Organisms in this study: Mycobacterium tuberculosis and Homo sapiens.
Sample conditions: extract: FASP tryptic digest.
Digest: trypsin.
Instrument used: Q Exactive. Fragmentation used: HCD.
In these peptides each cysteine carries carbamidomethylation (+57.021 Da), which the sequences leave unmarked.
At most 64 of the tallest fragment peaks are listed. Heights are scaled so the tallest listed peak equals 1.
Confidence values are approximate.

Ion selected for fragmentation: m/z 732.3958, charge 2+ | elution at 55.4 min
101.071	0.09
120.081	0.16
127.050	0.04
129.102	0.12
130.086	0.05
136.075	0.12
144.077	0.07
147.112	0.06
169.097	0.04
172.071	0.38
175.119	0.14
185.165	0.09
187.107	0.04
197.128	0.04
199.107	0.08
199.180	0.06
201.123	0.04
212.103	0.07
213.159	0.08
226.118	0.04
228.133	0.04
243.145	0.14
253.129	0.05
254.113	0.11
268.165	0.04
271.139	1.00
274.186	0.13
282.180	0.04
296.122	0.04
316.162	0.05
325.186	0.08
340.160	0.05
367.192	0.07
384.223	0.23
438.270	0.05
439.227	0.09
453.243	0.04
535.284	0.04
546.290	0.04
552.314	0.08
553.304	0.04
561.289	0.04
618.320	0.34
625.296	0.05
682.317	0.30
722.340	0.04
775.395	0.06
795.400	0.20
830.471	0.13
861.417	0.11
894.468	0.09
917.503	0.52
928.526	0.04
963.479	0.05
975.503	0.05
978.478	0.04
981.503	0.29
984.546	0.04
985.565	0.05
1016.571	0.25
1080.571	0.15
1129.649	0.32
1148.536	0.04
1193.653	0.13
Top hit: NGVLVSVLGTTTM(ox)R, almost certain, 99%
Modified residues: oxidation on M13 | Mass error: -2.9 ppm | Share of listed intensity explained: 71% | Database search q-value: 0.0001 | Protein match: Mucin-5B (MUC5B, Q9HC84) | Position in protein: 5174-5187 | Organism: Homo sapiens | Observed mass: 1462.777 Da
Annotation:
101.071	0.09 = ?
120.081	0.16 = ?
127.050	0.04 = ?
129.102	0.12 = ?
130.086	0.05 = ?
136.075	0.12 = ?
144.077	0.07 = a2
147.112	0.06 = ?
169.097	0.04 = int. VS-18
172.071	0.38 = b2
175.119	0.14 = y1
185.165	0.09 = int. VL-28
187.107	0.04 = int. VS
197.128	0.04 = ?
199.107	0.08 = ?
199.180	0.06 = ?
201.123	0.04 = ?
212.103	0.07 = ?
213.159	0.08 = int. VL
226.118	0.04 = ?
228.133	0.04 = ?
243.145	0.14 = a3
253.129	0.05 = b3-18
254.113	0.11 = b3-17
268.165	0.04 = ?
271.139	1.00 = b3
274.186	0.13 = ?
282.180	0.04 = ?
296.122	0.04 = ?
316.162	0.05 = ?
325.186	0.08 = ?
340.160	0.05 = ?
367.192	0.07 = b4-17
384.223	0.23 = b4
438.270	0.05 = ?
439.227	0.09 = y8-17^2
453.243	0.04 = ?
535.284	0.04 = ?
546.290	0.04 = ?
552.314	0.08 = b6-18
553.304	0.04 = ?
561.289	0.04 = ?
618.320	0.34 = y6-64
625.296	0.05 = y5
682.317	0.30 = y6
722.340	0.04 = ?
775.395	0.06 = ?
795.400	0.20 = y7
830.471	0.13 = y8-64
861.417	0.11 = ?
894.468	0.09 = y8
917.503	0.52 = y9-64
928.526	0.04 = ?
963.479	0.05 = ?
975.503	0.05 = ?
978.478	0.04 = ?
981.503	0.29 = y9
984.546	0.04 = ?
985.565	0.05 = ?
1016.571	0.25 = y10-64
1080.571	0.15 = y10
1129.649	0.32 = y11-64
1148.536	0.04 = ?
1193.653	0.13 = y11